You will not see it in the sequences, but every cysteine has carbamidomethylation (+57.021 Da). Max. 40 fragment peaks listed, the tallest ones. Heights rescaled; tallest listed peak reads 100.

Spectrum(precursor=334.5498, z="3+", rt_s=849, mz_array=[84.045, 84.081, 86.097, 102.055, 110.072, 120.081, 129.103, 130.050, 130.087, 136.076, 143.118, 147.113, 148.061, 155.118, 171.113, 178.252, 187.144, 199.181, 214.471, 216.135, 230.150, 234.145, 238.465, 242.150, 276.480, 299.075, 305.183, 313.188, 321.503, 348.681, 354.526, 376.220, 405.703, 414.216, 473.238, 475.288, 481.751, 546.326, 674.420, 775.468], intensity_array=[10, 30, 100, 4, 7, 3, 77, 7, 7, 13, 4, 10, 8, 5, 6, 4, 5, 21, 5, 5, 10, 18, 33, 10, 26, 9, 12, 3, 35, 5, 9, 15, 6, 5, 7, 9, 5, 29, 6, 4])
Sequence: LITKAVAASK - 0.99
PTMs: none; Calculated mass: 1000.6281 Da; Error: -0.5 ppm; Intensity explained: 64%; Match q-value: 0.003; Termini: one end was not made by the enzyme; Residues the ladder does not order: none
Marked peaks: 147.113 is y1, 234.145 is y2, 305.183 is y3, 376.220 is y4, 475.288 is y5, 546.326 is y6, 674.420 is y7, 775.468 is y8, 129.103 is y1-18, 130.087 is y1-17, 216.135 is y2-18, 199.181 is a2, 143.118 is internal-AV-28, 171.113 is internal-AV, 230.150 is internal-TK, 242.150 is internal-AVA, 313.188 is internal-AVAA, 84.081 is imm. K-17, 86.097 is imm. L/I

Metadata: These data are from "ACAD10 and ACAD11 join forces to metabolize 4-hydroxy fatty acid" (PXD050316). Sample species: Homo sapiens. The sample: material: cell lysate affinity pull-down; extract: anti-HA pull-down. Proteolysis: Glu-C. The measurements used Orbitrap Fusion Lumos as the mass spectrometer and HCD for fragmentation.